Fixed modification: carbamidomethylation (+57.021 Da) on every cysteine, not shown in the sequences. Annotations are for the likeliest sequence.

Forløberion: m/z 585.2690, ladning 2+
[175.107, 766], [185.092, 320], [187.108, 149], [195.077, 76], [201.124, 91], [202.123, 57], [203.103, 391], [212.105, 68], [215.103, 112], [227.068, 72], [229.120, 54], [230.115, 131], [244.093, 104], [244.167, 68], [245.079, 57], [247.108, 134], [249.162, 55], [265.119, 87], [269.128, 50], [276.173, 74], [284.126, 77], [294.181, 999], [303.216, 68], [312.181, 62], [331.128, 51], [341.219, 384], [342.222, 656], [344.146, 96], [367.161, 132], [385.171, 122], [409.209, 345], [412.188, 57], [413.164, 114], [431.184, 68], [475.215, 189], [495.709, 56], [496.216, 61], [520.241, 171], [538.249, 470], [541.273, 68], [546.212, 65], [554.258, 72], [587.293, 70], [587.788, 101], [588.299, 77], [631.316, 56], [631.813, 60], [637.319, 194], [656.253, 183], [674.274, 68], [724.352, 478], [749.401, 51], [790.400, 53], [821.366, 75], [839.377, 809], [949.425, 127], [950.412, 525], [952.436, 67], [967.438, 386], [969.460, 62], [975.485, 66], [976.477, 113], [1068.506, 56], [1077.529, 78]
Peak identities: y2 +FK (294.18) | y3 +D (409.21) | y4 +E (538.25) | y5 +V (637.32) | y6 +S (724.35) | y7 +D (839.38) | y8 +Q (967.44) | b2 +TT (203.10) | y2-H2O (276.17) | y4-H2O (520.24) | y7-H2O (821.37) | y8-H2O (949.43) | y8-NH3 (950.41) | y8-H2O(2+) (475.22) | b2-H2O (185.09) | a2 (175.11) | int(SV) (187.11) | int(VE-CO) (201.12) | int(TQ-H2O) (212.11) | int(ED-H2O) (227.07) | int(VE) (229.12) | int(TQ) (230.12) | int(QD) (244.09) | int(ED) (245.08) | int(VED) (344.15)
Best match: TTQDSVEDFK (secure)
PTMs: none; Elemental formula: C49H76N12O21; Precursor mass error: -1.2 ppm; Explained intensity: 65%; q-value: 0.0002; Protein match: Keratin 4 (KRT4, M3Y5M4); Protein positions: 224-233; Measured neutral mass: 1168.523 Da; Order taken from the database: F9-K10

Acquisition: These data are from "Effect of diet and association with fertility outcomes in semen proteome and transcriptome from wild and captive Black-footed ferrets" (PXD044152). Species of origin: Mustela nigripes. Conditions of this sample: material: semen (pooled by diet group); method: C18 nanoLC 60 min, Orbitrap Exploris 480, data-dependent acquisition. Protein cleavage by trypsin.